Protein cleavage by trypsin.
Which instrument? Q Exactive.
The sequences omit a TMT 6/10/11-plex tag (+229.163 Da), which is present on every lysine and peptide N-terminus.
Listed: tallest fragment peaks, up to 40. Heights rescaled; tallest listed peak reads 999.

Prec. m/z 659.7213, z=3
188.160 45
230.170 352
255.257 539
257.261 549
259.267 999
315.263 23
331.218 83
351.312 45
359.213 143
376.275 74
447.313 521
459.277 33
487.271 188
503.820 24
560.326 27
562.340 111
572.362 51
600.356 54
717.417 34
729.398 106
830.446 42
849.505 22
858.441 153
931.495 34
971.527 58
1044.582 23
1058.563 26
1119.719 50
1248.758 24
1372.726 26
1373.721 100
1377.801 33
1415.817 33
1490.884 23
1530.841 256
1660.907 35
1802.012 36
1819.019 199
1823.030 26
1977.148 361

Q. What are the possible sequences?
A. EQIEELSKN[+0.9840]AK [99%]

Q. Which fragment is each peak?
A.
ion	m/z
tag ion	230.170
a1	331.218
b1	359.213
y1	376.275
y2	447.313
a2	459.277
b2	487.271
y5^2	503.820
int(SKN[+0.9840])	560.326
y3	562.340
a3	572.362
b3	600.356
b4	729.398
a5	830.446
b5	858.441
b6	971.527
b7	1058.563
y6	1119.719
y7	1248.758
y8	1377.801
b8	1415.817
y9	1490.884
b9	1530.841
precursor	1977.148

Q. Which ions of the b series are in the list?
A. b1, b2, b3, b4, b5, b6, b7, b8 and b9.

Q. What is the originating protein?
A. Cupin type-1 domain-containing protein (KIW84_033460, A0A9D5B356, Pisum sativum), residues 226 to 236; the same sequence is also encoded elsewhere (other genes: 7).

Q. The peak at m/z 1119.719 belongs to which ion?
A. The peak at m/z 1119.719 is y6: the last 6 residues (LSKNAK), charge 1+.